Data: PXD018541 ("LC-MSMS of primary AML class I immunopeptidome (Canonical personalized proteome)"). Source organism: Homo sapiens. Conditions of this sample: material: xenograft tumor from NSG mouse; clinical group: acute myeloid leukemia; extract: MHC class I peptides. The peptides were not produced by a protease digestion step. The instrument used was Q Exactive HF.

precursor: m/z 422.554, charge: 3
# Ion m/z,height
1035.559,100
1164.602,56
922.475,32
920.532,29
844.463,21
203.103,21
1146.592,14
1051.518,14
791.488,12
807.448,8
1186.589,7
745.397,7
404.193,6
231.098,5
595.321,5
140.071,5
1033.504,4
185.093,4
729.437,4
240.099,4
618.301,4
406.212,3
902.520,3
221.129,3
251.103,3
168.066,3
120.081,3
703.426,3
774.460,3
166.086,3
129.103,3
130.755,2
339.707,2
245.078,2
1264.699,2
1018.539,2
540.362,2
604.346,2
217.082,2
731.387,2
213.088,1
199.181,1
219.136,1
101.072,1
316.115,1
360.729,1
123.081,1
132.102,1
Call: TEDEAYLRRI (99%)
Mods: none; Elemental formula: C54H88N16O19; Monoisotopic mass: 1264.6412 Da; Bonds covered: 6 of 9; From protein: Rho guanine nucleotide exchange factor 2 (ARHGEF2, Q92974); Residues: 584-593; Precursor neutral mass: 1264.640 Da; Residues the ladder does not order: Y6-R9
Peaks accounted for: 132.102 is y1, 203.103 is a2, 213.088 is b2-H2O, 217.082 is internal ED-CO, 231.098 is b2, 245.078 is internal ED, 316.115 is internal DEA, 360.729 is y5 2+, 540.362 is y4-NH3, 703.426 is y5-NH3, 774.460 is y6-NH3, 791.488 is y6, 902.520 is y7-H2O, 920.532 is y7, 1018.539 is y8-NH3, 1035.559 is y8, 1146.592 is y9-H2O, 1164.602 is y9